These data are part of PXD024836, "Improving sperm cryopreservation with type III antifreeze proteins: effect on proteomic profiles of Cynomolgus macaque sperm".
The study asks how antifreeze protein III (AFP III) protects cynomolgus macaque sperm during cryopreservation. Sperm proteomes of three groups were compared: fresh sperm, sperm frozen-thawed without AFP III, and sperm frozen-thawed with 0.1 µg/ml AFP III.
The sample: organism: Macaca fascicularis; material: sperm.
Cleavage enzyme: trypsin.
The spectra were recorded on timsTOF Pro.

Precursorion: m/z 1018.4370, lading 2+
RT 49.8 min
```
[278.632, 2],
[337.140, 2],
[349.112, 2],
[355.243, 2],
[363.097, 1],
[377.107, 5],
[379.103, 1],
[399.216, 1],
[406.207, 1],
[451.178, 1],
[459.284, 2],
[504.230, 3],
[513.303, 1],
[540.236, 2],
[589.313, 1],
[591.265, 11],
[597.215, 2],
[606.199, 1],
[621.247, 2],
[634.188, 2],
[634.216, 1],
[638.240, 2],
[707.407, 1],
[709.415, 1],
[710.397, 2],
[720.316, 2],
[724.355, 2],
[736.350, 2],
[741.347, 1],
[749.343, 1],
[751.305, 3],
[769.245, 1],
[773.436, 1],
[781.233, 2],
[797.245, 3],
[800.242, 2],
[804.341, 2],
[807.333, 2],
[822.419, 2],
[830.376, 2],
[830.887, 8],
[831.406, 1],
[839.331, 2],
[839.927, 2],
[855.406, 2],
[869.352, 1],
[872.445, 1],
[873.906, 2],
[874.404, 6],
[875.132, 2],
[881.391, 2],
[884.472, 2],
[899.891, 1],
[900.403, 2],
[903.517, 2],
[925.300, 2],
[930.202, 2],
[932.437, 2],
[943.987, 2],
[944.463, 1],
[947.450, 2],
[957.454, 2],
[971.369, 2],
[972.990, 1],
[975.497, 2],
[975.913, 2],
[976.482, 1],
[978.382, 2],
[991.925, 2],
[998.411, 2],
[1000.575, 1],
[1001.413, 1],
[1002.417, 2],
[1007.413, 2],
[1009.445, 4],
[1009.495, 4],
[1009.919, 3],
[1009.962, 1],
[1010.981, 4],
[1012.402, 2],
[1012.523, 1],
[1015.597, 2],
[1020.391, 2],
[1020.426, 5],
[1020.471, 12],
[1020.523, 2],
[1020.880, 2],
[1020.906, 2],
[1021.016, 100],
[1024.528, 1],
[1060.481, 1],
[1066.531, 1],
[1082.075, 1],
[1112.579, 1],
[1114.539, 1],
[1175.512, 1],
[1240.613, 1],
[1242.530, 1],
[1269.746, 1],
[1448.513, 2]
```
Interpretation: C[Carbamidomethyl]ESPC[Carbamidomethyl]YQFQEFTVNVK
Estimated confidence: 0.90
Modifications: carbamidomethylation on C1 and carbamidomethylation on C5 | Mass error: -10.9 ppm | Bonds covered: 7 of 15 | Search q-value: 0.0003 | Precursor neutral mass: 2034.859 Da
Identified fragments: {"459.28": "y4", "707.41": "y6", "830.38": "y13++", "873.91": "y14++", "377.11": "b3", "634.19": "b5", "797.25": "b6", "925.30": "b7", "947.45": "y8-NH3", "349.11": "a3", "1009.45": "precursor-H2O++", "1009.92": "precursor-NH3++"}